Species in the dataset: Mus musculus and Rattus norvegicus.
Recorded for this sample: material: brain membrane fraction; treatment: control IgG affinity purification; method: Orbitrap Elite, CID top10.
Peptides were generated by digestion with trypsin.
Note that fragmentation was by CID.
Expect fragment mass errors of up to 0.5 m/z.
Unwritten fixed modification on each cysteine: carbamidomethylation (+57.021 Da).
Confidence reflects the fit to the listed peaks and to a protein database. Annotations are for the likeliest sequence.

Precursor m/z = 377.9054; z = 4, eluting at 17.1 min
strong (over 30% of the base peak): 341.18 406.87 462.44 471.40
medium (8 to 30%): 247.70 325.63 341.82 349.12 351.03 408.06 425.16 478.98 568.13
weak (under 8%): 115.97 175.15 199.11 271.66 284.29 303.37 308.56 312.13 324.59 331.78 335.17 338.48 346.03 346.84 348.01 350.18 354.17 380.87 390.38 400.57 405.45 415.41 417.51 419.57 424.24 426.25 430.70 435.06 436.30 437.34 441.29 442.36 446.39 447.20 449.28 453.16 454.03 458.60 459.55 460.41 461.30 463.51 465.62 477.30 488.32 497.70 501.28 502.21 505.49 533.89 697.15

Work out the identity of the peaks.
175.15 -> y1; 341.18 -> y5++; 349.12 -> b5++; 406.87 -> y6++; 462.44 -> y7-H2O++ or b7-H2O++; 471.40 -> y7++; 568.13 -> b4; 697.15 -> b5

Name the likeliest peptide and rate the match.
1) CSCCEMNVHRR - 0.99

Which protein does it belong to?
Protein kinase C gamma type (Prkcg, P63318, Mus musculus), residues 131 to 141.

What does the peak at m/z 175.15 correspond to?
You are looking at y1 at m/z 175.15, which corresponds to the last residue (R), charge 1+.

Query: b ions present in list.
b4 and b5.

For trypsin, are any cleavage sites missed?
The peptide has 1, after R10.